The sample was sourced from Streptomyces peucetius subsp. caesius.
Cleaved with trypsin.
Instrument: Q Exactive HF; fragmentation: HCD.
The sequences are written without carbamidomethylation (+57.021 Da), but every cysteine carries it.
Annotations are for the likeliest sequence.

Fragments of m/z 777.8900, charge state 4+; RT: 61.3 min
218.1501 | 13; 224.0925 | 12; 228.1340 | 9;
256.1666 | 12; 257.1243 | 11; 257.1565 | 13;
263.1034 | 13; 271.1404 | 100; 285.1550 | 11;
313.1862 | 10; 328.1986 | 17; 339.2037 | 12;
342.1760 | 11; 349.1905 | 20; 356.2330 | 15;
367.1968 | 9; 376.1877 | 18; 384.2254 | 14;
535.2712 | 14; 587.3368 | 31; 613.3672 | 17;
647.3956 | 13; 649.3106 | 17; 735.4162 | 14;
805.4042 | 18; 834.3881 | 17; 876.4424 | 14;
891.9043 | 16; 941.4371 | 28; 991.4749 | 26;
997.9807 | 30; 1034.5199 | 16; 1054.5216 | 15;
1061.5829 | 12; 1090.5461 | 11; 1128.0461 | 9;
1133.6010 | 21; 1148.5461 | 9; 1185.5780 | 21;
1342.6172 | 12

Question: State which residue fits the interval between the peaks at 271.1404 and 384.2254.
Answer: The spacing comes out at 113.0850. That corresponds to leucine or isoleucine (L/I), residue mass 113.0841.

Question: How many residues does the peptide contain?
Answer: The peptide has 30 residues.

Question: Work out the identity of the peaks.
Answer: 218.1501 y2 | 349.1905 y3 | 535.2712 y4 | 649.3106 y5 | 1034.5199 y9 | 1148.5461 y10 | 1342.6172 y12 | 834.3881 y15++ | 891.9043 y16++ | 941.4371 y17++ | 997.9807 y18++ | 1054.5216 y19++ | 1128.0461 y20++ | 1185.5780 y21++ | 271.1404 b3 | 384.2254 b4 | 367.1968 b4-NH3 | 228.1340 int(LN) | 256.1666 int(ALA) | 257.1243 int(AGAG) | 263.1034 int(DF) | 285.1550 int(GAGV) | 313.1862 int(QAL) | 376.1877 int(DFL)

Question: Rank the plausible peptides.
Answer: AQALAGAGVDFLIVDTSHGHNSNALNWMAK (confidence 98%)